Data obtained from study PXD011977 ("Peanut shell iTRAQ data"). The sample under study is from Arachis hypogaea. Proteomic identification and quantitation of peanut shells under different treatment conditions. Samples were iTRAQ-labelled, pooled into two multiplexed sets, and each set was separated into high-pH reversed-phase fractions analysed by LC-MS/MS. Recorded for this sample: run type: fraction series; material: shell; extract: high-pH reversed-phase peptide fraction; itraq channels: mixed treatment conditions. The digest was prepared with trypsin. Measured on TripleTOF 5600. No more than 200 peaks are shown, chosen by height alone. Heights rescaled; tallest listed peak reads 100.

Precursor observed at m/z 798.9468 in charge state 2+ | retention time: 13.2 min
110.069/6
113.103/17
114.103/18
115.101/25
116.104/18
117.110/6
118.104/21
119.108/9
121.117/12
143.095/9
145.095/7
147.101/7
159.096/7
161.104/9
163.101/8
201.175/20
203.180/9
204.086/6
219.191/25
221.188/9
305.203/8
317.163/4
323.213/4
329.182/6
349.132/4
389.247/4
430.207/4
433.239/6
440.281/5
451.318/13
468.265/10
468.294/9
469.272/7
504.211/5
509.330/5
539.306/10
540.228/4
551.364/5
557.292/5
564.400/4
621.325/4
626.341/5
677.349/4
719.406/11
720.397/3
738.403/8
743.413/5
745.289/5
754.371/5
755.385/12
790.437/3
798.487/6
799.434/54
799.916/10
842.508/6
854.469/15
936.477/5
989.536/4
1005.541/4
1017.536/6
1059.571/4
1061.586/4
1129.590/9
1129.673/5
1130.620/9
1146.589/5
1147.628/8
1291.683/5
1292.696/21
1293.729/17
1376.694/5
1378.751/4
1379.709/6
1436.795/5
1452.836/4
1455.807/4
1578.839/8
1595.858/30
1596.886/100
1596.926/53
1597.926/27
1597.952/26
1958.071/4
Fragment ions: 113.10 tag reporter, 114.10 tag reporter, 115.10 tag reporter, 116.10 tag reporter, 117.11 tag reporter, 118.10 tag reporter, 119.11 tag reporter, 121.12 tag reporter, 440.28 a1, 451.32 y1, 468.27 b1, 539.31 b2, 626.34 b3, 743.41 y3, 755.39 b4, 790.44 precursor-NH3++, 842.51 y4, 854.47 b5, 1017.54 b6, 1129.59 y7
Best match: (itraq8)-YASEVYEK(itraq8), highly likely
Modifications: an iTRAQ 8-plex tag on the N-terminus and an iTRAQ 8-plex tag on K8
Formula: C59[13C]14H113N15[15N]2O22
Precursor error: +8.4 ppm
Matched intensity: 25%
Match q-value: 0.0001
Order not shown by the fragments: none